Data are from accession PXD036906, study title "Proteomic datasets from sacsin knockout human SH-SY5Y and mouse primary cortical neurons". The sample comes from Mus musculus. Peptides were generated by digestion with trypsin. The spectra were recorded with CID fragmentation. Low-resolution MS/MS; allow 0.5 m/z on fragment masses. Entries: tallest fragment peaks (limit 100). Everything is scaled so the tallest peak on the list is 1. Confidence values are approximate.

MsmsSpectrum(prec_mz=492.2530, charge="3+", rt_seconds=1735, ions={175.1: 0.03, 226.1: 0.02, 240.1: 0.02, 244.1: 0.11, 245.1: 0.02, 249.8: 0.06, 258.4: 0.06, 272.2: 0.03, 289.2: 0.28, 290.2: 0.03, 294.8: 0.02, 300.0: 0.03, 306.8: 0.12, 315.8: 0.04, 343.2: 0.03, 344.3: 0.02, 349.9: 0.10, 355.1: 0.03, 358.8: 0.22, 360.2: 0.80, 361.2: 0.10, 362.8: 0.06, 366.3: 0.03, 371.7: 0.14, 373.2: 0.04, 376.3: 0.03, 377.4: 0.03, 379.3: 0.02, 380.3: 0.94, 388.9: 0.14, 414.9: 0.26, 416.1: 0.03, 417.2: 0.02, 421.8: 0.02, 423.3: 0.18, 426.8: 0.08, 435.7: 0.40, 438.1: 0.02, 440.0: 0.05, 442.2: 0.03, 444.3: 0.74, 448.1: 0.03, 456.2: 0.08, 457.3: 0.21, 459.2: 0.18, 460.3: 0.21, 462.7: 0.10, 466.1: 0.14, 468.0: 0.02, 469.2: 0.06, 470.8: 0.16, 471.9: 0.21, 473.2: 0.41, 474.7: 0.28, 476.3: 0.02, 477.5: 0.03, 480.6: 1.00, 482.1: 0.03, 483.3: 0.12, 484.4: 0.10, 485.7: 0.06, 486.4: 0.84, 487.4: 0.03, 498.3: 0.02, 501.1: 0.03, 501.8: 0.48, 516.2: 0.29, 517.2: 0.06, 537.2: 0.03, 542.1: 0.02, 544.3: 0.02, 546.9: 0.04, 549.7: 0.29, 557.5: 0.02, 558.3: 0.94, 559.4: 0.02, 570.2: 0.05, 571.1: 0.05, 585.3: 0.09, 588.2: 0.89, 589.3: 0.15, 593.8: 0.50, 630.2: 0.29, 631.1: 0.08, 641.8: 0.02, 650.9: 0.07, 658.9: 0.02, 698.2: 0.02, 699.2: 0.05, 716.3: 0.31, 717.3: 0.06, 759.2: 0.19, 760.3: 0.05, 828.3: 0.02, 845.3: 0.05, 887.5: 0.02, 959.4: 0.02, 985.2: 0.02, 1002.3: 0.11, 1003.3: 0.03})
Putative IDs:
#1 (tmt)-NATNEQDLANR, probability 99%
Modified residues: a TMT 6/10/11-plex tag on the N-terminus | Calculated mass: 1473.7375 Da | Precursor error: -0.2 ppm | Intensity explained: 66% | Backbone bonds with an ion: 8 of 10 | Protein: Catenin alpha-2 (Ctnna2, Q61301) | Protein positions: 165-175 | Protein's organism: Mus musculus
Fragment assignments: 175.1 -> y1, 289.2 -> y2, 294.8 -> y5++, 358.8 -> y6++, 360.2 -> y3, 361.2 -> y3 M+1, 380.3 -> b5++, 423.3 -> y7++, 444.3 -> b6++, 473.2 -> y4, 480.6 -> y8++, 486.4 -> prec-H2O+++, 501.8 -> b7++, 516.2 -> b3, 517.2 -> b3 M+1, 558.3 -> b8++, 588.2 -> y5, 589.3 -> y5 M+1, 593.8 -> b9++, 630.2 -> b4, 631.1 -> b4 M+1, 716.3 -> y6, 717.3 -> y6 M+1, 759.2 -> b5, 760.3 -> b5 M+1, 845.3 -> y7, 959.4 -> y8, 1002.3 -> b7, 1003.3 -> b7 M+1